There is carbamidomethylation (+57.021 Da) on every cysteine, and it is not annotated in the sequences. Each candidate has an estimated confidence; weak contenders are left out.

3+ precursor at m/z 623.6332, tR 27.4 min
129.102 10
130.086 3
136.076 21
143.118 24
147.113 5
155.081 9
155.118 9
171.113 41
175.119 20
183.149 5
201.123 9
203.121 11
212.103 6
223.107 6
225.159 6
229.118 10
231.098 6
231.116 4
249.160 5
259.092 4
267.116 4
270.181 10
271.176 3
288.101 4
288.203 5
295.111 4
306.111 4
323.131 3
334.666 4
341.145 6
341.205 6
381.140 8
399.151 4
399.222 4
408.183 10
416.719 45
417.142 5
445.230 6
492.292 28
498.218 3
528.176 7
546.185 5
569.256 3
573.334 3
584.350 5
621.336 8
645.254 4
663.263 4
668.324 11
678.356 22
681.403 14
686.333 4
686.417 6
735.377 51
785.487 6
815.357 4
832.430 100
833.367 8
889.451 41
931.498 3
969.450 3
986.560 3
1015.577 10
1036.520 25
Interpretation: VAVEEGTM[Oxidation]FGPGGEGFLR
Est. probability: 99%
Other possibilities: none
Molecular formula: C82H125N21O27S
Theoretical neutral mass: 1867.8774 Da
Matched intensity: 72%
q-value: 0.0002
Protein: cysteine-S-conjugate beta-lyase (COPRO5265_1490, B5Y668)
Location: 352-369
Measured neutral mass: 1867.878 Da
What each peak is: 143.118 (a2) | 155.081 (int GP) | 171.113 (b2) | 175.119 (y1) | 201.123 (int VE-28) | 212.103 (int GPG) | 229.118 (int VE) | 231.098 (int EE-28) | 259.092 (int EE) | 267.116 (int M[Oxidation]F-28) | 270.181 (b3) | 271.176 (y2-17) | 288.101 (int GTM[Oxidation]-18) | 288.203 (y2) | 295.111 (int M[Oxidation]F) | 306.111 (int GTM[Oxidation]) | 341.145 (int PGGE) | 399.222 (b4) | 416.719 (y8(2+)) | 445.230 (y9(2+)) | 492.292 (y4) | 621.336 (y5) | 668.324 (b7-18) | 678.356 (y6) | 686.333 (b7) | 735.377 (y7) | 815.357 (b8-18) | 832.430 (y8) | 833.367 (b8) | 889.451 (y9) | 1036.520 (y10)

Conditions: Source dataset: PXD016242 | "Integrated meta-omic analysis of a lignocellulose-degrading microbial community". A cellulose-degrading, methane-producing microbial consortium (SEM1b) enriched from a biogas reactor was grown on spruce cellulose and sampled over its life cycle at eight time points in triplicate flasks. Metaproteomics, with metatranscriptomics and metabolomics, was used to estimate absolute protein and RNA levels and protein-to-RNA ratios per population over time. Conditions of this sample: organism: SEM1b microbial consortium (Ruminiclostridium thermocellum, Coprothermobacter proteolyticus, Methanothermobacter thermautotrophicus and others); material: cells from culture; medium: spruce cellulose medium; time: 18 h. Cleaved with trypsin. Recorded with HCD fragmentation (instrument: Q Exactive).